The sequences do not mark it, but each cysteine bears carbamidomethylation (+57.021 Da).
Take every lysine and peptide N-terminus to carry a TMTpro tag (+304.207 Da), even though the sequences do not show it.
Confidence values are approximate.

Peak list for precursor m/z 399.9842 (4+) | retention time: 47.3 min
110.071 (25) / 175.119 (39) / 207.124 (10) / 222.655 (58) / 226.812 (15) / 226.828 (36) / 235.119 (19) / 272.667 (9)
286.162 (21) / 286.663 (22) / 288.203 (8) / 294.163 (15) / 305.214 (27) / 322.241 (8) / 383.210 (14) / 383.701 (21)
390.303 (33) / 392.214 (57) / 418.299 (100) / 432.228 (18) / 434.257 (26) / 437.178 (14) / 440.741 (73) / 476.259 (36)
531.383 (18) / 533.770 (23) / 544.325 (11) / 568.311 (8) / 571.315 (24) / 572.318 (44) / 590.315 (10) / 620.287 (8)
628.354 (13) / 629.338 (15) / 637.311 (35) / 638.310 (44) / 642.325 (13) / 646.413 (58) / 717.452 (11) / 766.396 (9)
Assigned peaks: 175.119 -> y(1) +R, 222.655 -> y(3) 2+ +LR, 392.214 -> y(6) 2+ +HSD, 440.741 -> y(7) 2+ +P, 294.163 -> y(7) 3+, 476.259 -> y(8) 2+ +A, 533.770 -> y(9) 2+ +D, 590.315 -> y(10) 2+ +L, 418.299 -> b(1) +I, 531.383 -> b(2) +L, 646.413 -> b(3) +D, 717.452 -> b(4) +A, 628.354 -> y(5)-H2O, 629.338 -> y(5)-NH3, 766.396 -> y(6)-NH3, 383.210 -> y(6)-H2O 2+, 383.701 -> y(6)-NH3 2+, 432.228 -> y(7)-NH3 2+, 568.311 -> b(8)-H2O 2+, 390.303 -> a(1), 207.124 -> int PH-CO, 235.119 -> int PH, 437.178 -> int PHSD, 110.071 -> immonium H, 305.214 -> tag ion
Best candidate: ILDAPHSDLRR (confidence 0.99)
Mods: only the fixed ones; Explained intensity: 69%; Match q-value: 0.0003; Protein match: Glyceraldehyde-3-phosphate dehydrogenase (gapdh, Q6MP20); Measured neutral mass: 1595.908 Da; Order taken from the database: H6-D8, L9-R10

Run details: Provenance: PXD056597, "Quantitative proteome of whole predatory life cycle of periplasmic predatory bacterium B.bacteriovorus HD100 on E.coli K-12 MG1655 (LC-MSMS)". Sample origin: Bdellovibrio bacteriovorus HD100. The sample: strain: HD100 and K-12 MG1655; material: cell pellet; genotype: wild type; medium: Ca/HEPES buffer. Enzyme: trypsin. Note that the instrument was Orbitrap Fusion Lumos.